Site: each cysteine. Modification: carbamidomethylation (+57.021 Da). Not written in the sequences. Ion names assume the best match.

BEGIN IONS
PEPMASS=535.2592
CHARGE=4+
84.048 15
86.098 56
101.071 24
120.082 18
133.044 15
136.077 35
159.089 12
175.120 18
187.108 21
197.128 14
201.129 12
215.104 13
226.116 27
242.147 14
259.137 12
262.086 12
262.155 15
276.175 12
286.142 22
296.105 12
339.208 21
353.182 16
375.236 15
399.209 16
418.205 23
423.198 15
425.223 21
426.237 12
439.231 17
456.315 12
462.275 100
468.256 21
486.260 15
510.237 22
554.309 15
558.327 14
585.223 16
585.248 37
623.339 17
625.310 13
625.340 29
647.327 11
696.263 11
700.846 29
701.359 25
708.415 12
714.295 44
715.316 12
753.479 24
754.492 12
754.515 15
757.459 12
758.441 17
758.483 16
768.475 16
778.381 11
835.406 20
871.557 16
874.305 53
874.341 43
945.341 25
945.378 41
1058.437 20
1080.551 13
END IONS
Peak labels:
- 86.098: immonium L/I
- 874.305: y6
- 714.295: y5
- 585.248: y4
- 136.077: immonium Y
- 945.341: y7
- 101.071: immonium Q
- 286.142: b3
- 187.108: a2
- 425.223: y3
- 468.256: b5-H2O
- 1058.437: y8
- 175.120: y1
- 262.155: y2
- 486.260: b5
- 133.044: immonium C(cam)
- 215.104: b2
- 1080.551: b10
- 426.237: int. LSPQ
- 696.263: y5-H2O
Sequences that fit:
1) VDALSPQLQQLACECYSR	0.99
Elemental formula: C89H144N26O31S2
Calculated mass: 2136.9932 Da
Mass error: +6.8 ppm
Bonds covered: 11 of 17
Precursor neutral mass: 2137.008 Da
Residues whose order the peaks leave open: V1-D2, L4-S5, P6-Q10

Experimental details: This sample is of Homo sapiens origin. The sample: material: induced pluripotent stem cells; strain: 32R1-P32. Protease: trypsin. MS instrument: TripleTOF 5600.